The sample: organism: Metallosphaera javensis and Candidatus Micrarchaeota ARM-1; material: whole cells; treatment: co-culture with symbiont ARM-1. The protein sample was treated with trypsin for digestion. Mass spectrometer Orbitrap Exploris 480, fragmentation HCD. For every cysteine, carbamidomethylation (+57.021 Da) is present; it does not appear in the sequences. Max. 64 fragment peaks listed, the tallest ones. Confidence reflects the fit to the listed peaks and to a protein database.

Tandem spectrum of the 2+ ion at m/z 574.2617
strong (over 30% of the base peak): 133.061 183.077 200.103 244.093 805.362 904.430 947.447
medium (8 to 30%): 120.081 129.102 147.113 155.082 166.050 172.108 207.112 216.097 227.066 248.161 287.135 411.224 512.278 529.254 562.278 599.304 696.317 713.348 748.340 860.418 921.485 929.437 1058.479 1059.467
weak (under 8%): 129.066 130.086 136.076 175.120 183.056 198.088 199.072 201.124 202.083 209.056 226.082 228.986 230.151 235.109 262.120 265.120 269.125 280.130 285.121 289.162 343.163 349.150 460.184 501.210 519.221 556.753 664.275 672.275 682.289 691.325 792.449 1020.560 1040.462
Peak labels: {"805.36": "y7", "244.09": "b2", "904.43": "y8", "227.07": "b2-NH3", "748.34": "y6", "562.28": "y4", "216.10": "a2", "226.08": "b2-H2O", "175.12": "y1", "289.16": "y2", "691.33": "y5", "460.18": "int. GECI", "343.16": "b3"}
Best candidate: DQVGGECINR
Probability: 99%
Alternative assignments: n/a
Chemical formula: C44H74N16O18S
Backbone bonds with an ion: 7 of 9
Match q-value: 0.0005